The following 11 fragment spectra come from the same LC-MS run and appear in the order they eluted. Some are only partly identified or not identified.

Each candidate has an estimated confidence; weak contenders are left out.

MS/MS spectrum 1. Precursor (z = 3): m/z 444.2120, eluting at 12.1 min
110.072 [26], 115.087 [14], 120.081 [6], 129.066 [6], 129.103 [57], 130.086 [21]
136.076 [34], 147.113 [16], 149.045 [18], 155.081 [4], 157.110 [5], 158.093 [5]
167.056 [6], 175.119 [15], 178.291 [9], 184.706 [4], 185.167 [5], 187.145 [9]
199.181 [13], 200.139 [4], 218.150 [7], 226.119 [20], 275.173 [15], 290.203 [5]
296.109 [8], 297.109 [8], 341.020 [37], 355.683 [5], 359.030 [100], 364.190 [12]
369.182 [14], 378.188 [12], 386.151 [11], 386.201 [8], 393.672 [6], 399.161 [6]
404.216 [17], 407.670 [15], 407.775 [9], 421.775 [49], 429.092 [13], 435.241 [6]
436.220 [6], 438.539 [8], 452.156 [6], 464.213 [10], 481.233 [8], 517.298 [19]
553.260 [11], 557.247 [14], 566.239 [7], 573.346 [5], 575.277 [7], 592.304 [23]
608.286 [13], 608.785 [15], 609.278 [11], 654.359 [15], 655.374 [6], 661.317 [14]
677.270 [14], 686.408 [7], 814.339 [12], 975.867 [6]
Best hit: PQC[Carbamidomethyl]YQHLEGAK [99%]
Fragment ions:
| m/z | ion |
|---|---|
| 110.072 | imm. H |
| 129.103 | y(1)-H2O+ |
| 130.086 | y(1)-NH3+ |
| 136.076 | imm. Y |
| 147.113 | y(1)+ |
| 200.139 | y(2)-H2O+ |
| 218.150 | y(2)+ |
| 226.119 | b(2)+ |
| 275.173 | y(3)+ |
| 386.151 | b(3)+ |
| 386.201 | y(4)-H2O+ |
| 399.161 | b(6)-NH3++ |
| 404.216 | y(4)+ |
| 407.670 | b(6)++ |
| 438.539 | prec-NH3+++ |
| 464.213 | b(7)++ |
| 517.298 | y(5)+ |
| 553.260 | y(9)++ |
| 557.247 | b(9)++ |
| 608.286 | y(10)-H2O++ |
| 608.785 | y(10)-NH3++ |
| 654.359 | y(6)+ |
| 677.270 | b(5)+ |
| 814.339 | b(6)+ |

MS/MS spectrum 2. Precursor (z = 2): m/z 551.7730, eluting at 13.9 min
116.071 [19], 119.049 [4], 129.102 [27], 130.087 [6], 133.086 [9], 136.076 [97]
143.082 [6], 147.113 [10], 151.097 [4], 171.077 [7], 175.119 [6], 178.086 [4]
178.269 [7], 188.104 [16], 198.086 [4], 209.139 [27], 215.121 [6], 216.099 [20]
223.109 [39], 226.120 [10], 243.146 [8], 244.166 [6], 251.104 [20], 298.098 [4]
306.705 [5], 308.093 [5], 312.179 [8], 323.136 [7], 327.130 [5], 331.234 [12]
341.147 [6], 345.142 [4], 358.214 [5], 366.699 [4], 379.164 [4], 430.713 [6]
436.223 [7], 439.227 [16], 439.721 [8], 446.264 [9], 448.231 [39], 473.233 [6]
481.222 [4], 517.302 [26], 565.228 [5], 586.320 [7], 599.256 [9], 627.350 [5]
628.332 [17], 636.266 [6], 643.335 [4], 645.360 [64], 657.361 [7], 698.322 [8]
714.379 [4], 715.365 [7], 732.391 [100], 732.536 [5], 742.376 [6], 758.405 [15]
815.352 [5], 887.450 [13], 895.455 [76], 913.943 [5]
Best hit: NTETALDNKP [90%]
Fragment ions:
| m/z | ion |
|---|---|
| 116.071 | y(1)+ |
| 188.104 | a(2)+ |
| 198.086 | b(2)-H2O+ |
| 216.099 | b(2)+ |
| 244.166 | y(2)+ |
| 327.130 | b(3)-H2O+ |
| 345.142 | b(3)+ |
| 358.214 | y(3)+ |
| 473.233 | y(4)+ |
| 586.320 | y(5)+ |
| 657.361 | y(6)+ |
| 758.405 | y(7)+ |
| 887.450 | y(8)+ |

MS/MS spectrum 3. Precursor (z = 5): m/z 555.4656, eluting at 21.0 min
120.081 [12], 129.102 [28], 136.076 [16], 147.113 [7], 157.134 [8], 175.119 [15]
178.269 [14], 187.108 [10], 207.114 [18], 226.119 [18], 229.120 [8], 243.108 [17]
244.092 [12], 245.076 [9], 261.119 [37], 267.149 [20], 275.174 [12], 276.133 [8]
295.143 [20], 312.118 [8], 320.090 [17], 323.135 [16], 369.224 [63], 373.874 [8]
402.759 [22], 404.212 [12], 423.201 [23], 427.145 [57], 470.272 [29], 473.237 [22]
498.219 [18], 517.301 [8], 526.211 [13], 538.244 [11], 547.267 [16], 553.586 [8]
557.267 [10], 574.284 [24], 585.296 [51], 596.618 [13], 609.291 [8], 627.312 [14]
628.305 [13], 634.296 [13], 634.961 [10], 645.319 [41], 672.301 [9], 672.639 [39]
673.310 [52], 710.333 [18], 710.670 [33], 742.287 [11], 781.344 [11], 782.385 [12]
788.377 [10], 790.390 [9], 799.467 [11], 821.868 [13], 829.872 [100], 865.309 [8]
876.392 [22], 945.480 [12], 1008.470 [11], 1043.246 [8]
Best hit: KNTETALDNKPC[Propionamide]GPQC[Carbamidomethyl]YQHLEGAK [70%]
Fragment ions:
| m/z | ion |
|---|---|
| 129.102 | y(1)-H2O+ |
| 136.076 | imm. Y |
| 147.113 | y(1)+ |
| 226.119 | b(2)-NH3+ |
| 275.174 | y(3)+ |
| 404.212 | y(4)+ |
| 473.237 | b(4)+ |
| 517.301 | y(5)+ |
| 553.586 | y(14)+++ |
| 574.284 | b(5)+ |
| 627.312 | b(6)-H2O+ |
| 634.296 | y(16)+++ |
| 645.319 | b(6)+ |
| 672.639 | y(17)+++ |
| 710.333 | y(18)+++ |
| 710.670 | y(18)+++ iso1 |
| 781.344 | y(13)++ |
| 829.872 | y(14)++ |
| 876.392 | b(23)+++ |
| 945.480 | y(8)+ |
| 1008.470 | y(17)++ |

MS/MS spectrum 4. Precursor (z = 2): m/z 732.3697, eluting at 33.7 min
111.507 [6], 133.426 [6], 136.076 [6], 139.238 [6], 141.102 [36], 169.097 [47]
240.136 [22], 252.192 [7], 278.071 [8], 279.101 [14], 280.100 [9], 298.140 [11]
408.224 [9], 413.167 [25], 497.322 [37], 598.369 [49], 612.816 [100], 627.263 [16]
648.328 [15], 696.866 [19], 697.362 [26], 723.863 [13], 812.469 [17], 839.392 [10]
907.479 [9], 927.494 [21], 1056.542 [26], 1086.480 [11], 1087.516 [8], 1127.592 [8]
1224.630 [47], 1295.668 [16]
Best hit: APAPAEDVDTPPRK [90%]
Fragment ions:
| m/z | ion |
|---|---|
| 141.102 | a(2)+ |
| 169.097 | b(2)+ |
| 240.136 | b(3)+ |
| 298.140 | internal-PAE |
| 408.224 | b(5)+ |
| 413.167 | internal-PAED |
| 497.322 | y(4)+ |
| 598.369 | y(5)+ |
| 612.816 | y(11)++ |
| 627.263 | internal-PAEDVD |
| 648.328 | y(12)++ |
| 696.866 | y(13)++ |
| 697.362 | y(13)++ iso1 |
| 723.863 | prec-NH3++ |
| 812.469 | y(7)+ |
| 927.494 | y(8)+ |
| 1056.542 | y(9)+ |
| 1127.592 | y(10)+ |
| 1224.630 | y(11)+ |
| 1295.668 | y(12)+ |

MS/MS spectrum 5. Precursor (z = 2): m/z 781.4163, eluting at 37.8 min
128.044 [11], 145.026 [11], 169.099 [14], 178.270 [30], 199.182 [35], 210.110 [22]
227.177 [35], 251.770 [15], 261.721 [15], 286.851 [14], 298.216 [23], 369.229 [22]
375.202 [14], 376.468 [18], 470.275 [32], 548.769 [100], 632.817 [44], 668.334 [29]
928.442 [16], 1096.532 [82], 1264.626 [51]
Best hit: IIAPAPAEDVDTPPR [90%]
Fragment ions:
| m/z | ion |
|---|---|
| 169.099 | internal-AP |
| 199.182 | a(2)+ |
| 227.177 | b(2)+ |
| 298.216 | b(3)+ |
| 369.229 | y(3)+ |
| 470.275 | y(4)+ |
| 548.769 | y(10)++ |
| 632.817 | y(12)++ |
| 668.334 | y(13)++ |
| 928.442 | y(8)+ |
| 1096.532 | y(10)+ |
| 1264.626 | y(12)+ |

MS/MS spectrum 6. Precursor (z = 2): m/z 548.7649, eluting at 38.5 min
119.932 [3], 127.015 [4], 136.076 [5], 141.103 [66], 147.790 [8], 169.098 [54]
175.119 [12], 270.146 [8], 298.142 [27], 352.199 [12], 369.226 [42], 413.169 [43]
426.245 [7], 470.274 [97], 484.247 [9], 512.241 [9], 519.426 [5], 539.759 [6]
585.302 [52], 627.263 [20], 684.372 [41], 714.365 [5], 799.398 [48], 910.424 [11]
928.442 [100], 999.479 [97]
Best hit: PAEDVDTPPR [99%]
Fragment ions:
| m/z | ion |
|---|---|
| 141.103 | a(2)+ |
| 169.098 | b(2)+ |
| 175.119 | y(1)+ |
| 270.146 | a(3)+ |
| 298.142 | b(3)+ |
| 352.199 | y(3)-NH3+ |
| 369.226 | y(3)+ |
| 413.169 | b(4)+ |
| 470.274 | y(4)+ |
| 512.241 | b(5)+ |
| 585.302 | y(5)+ |
| 627.263 | b(6)+ |
| 684.372 | y(6)+ |
| 799.398 | y(7)+ |
| 910.424 | y(8)-H2O+ |
| 928.442 | y(8)+ |
| 999.479 | y(9)+ |

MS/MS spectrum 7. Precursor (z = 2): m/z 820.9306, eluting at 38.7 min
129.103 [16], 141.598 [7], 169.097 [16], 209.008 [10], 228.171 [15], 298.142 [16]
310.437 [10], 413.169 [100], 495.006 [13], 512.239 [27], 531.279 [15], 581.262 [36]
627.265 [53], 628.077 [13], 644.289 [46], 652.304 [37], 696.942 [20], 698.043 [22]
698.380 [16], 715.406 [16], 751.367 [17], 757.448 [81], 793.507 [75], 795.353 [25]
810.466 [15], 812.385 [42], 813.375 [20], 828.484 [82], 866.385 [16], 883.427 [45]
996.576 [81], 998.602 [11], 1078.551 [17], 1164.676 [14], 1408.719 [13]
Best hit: VKESSIIAPAPAEDVD [90%]
Fragment ions:
| m/z | ion |
|---|---|
| 169.097 | internal-AP |
| 228.171 | b(2)+ |
| 298.142 | internal-PAE |
| 413.169 | internal-PAED |
| 512.239 | internal-PAEDV |
| 531.279 | b(5)+ |
| 581.262 | internal-PAPAED |
| 627.265 | y(6)-H2O+ |
| 757.448 | b(7)+ |
| 795.353 | y(8)-H2O+ |
| 810.466 | b(8)-H2O+ |
| 828.484 | b(8)+ |
| 866.385 | y(9)-H2O+ |
| 996.576 | b(10)+ |
| 1164.676 | b(12)+ |

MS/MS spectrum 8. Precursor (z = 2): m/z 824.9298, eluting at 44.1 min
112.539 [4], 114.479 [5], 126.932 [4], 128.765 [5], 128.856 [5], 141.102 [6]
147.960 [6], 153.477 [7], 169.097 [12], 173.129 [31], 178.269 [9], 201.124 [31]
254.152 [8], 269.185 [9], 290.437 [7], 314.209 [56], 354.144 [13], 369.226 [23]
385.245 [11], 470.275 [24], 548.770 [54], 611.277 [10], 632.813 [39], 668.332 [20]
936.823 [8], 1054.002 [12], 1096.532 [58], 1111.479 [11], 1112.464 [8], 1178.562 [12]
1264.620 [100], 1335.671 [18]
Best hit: SIIAPAPAEDVDTPPR [90%]
Fragment ions:
| m/z | ion |
|---|---|
| 141.102 | internal-AP-CO |
| 169.097 | internal-AP |
| 173.129 | a(2)+ |
| 201.124 | b(2)+ |
| 314.209 | b(3)+ |
| 369.226 | y(3)+ |
| 385.245 | b(4)+ |
| 470.275 | y(4)+ |
| 548.770 | y(10)++ |
| 632.813 | y(12)++ |
| 668.332 | y(13)++ |
| 1096.532 | y(10)+ |
| 1264.620 | y(12)+ |
| 1335.671 | y(13)+ |

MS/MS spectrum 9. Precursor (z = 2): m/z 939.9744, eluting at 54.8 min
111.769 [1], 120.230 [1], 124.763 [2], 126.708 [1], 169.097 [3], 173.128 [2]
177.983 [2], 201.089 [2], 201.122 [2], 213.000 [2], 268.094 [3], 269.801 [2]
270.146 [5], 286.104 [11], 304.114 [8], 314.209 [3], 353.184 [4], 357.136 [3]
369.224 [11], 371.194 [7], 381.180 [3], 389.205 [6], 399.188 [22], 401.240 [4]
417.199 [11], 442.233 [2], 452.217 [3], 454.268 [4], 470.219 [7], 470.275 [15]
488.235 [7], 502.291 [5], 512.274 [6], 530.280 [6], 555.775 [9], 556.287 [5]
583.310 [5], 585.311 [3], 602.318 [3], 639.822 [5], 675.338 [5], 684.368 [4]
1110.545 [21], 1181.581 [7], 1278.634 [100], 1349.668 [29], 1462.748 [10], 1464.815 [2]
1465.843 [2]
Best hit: ESSIIAPAPAE[Methyl]DVDTPPR [70%] or ESSIIAPAPAED[Methyl]VDTPPR [15%]
Fragment ions (best match):
| m/z | ion |
|---|---|
| 169.097 | internal-AP |
| 173.128 | internal-SI-CO |
| 201.122 | internal-SI |
| 286.104 | b(3)-H2O+ |
| 304.114 | b(3)+ |
| 314.209 | internal-SII |
| 369.224 | y(3)+ |
| 389.205 | a(4)+ |
| 399.188 | b(4)-H2O+ |
| 401.240 | internal-SSII |
| 417.199 | b(4)+ |
| 470.275 | y(4)+ |
| 502.291 | a(5)+ |
| 512.274 | b(5)-H2O+ |
| 530.280 | b(5)+ |
| 555.775 | y(10)++ |
| 583.310 | b(6)-H2O+ |
| 639.822 | y(12)++ |
| 675.338 | y(13)++ |
| 684.368 | y(6)+ |
| 1110.545 | y(10)+ |
| 1181.581 | y(11)+ |
| 1278.634 | y(12)+ |
| 1349.668 | y(13)+ |
| 1462.748 | y(14)+ |

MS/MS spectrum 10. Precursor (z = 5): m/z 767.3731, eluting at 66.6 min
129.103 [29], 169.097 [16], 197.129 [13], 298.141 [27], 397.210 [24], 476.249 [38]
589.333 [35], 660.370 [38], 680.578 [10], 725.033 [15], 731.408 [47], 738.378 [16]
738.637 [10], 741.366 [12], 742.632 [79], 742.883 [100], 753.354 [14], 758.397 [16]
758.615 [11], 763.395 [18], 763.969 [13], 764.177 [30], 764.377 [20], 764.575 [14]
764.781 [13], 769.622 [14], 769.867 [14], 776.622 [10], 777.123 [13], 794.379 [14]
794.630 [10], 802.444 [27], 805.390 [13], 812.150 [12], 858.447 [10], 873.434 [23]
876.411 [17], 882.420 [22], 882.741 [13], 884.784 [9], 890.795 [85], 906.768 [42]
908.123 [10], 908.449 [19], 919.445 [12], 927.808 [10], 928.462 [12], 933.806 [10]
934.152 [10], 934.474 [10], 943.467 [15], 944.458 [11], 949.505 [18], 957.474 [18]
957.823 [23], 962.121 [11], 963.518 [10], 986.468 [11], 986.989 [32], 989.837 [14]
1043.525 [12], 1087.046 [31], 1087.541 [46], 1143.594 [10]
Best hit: KNTETALDNKPC[Propionamide]GPQC[Carbamidomethyl]YQHLEGAKEFAAALTAER [30%]
Fragment ions:
| m/z | ion |
|---|---|
| 476.249 | y(4)+ |
| 589.333 | y(5)+ |
| 660.370 | y(6)+ |
| 731.408 | y(7)+ |
| 763.969 | prec-NH3^5 |
| 764.177 | prec-NH3^5 iso1 |
| 764.377 | prec-NH3^5 iso2 |
| 764.575 | prec-NH3^5 iso3 |
| 802.444 | y(8)+ |
| 873.434 | b(8)+ |
| 876.411 | b(23)+++ |
| 906.768 | y(24)+++ |
| 949.505 | y(9)+ |
| 962.121 | b(25)+++ |

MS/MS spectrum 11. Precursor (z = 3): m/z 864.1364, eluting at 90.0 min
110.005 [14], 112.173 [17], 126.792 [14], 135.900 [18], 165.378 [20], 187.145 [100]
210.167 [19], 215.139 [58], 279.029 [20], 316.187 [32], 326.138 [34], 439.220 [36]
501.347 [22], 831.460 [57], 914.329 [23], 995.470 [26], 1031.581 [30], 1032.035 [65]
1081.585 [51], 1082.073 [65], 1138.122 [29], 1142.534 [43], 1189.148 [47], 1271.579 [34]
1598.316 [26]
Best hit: TLTIVDTGIGM[Oxidation]TKADLINN[Deamidated]LGTIAK [20%] or TLTIVDTGIGM[Oxidation]TKADLIN[Deamidated]NLGTIAK [20%] or TLTLVDTGIGM[Oxidation]TKADLIN[Deamidated]NLGTIAK [20%]
Fragment ions (best match):
| m/z | ion |
|---|---|
| 187.145 | a(2)+ |
| 215.139 | b(2)+ |
| 316.187 | b(3)+ |
| 831.460 | y(8)+ |
| 1032.035 | y(20)++ |
| 1081.585 | y(21)++ |
| 1138.122 | y(22)++ |

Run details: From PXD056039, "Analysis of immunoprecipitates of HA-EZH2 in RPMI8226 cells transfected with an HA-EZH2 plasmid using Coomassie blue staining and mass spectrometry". Sample source (organism): Homo sapiens. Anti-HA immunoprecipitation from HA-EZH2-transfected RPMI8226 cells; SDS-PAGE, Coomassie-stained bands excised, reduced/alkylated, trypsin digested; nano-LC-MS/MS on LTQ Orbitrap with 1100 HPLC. Experimental condition: strain: RPMI8226; material: myeloma cell line immunoprecipitate; genotype: transfected with HA-EZH2 plasmid; treatment: anti-HA immunoprecipitation (bait HA-EZH2); extract: anti-HA immunoprecipitate, SDS-PAGE gel band, trypsin digest. Digest: trypsin. Data were collected with HCD fragmentation on LTQ Orbitrap.